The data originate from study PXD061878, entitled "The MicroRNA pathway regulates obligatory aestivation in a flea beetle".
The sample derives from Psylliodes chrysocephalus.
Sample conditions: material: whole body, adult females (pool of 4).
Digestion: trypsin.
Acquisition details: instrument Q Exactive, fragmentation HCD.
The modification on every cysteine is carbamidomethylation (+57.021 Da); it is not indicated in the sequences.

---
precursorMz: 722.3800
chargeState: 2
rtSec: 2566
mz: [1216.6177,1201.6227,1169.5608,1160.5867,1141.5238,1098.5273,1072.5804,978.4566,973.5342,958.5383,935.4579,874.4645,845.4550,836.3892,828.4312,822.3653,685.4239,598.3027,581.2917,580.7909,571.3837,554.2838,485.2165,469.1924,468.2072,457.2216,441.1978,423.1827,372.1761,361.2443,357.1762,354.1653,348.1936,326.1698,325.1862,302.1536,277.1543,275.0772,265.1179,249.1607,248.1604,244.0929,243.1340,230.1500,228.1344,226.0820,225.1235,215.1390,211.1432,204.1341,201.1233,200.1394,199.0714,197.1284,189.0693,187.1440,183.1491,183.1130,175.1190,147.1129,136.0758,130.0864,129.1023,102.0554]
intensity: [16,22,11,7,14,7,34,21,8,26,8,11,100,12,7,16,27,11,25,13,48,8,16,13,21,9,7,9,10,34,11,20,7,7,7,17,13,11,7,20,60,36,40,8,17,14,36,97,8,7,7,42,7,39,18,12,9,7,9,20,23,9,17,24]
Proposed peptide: ELENICNPIITK
ID confidence: 99%
Chemical formula: C62H106N16O21S
Precursor mass error: +1.1 ppm
Cleavages seen: 9 of 11
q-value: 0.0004
Protein: Heat shock 70 kDa protein cognate 4 (PSYICH_LOCUS11085, A0A9P0D3D0)
Protein positions: 599-610
Species: Psylliodes chrysocephalus
Peak identities:
845.46 y7
215.14 a2
248.16 y2
571.38 y5
200.14 int NI-CO
243.13 b2
225.12 b2-H2O
244.09 int EN
361.24 y3
1072.58 y9
685.42 y6
958.54 y8
581.29 b5-H2O
102.06 a1
1201.62 y10
468.21 b4-H2O
354.17 b3-H2O
147.11 y1
129.10 y1-H2O
228.13 int NI
485.22 int ICNP
226.08 int EN-H2O
469.19 b4-NH3
357.18 int LEN
372.18 b3
130.09 y1-NH3
183.15 int PI-CO
230.15 y2-H2O
211.14 int PI
325.19 int NPI
828.43 y7-NH3
Likely co-fragmented peptide: YLAYVFQEQER [z=2] - y1 175.12, b2 277.15, b3 348.19, y6 836.39, y7 935.46, y8 1098.53, y9 1169.56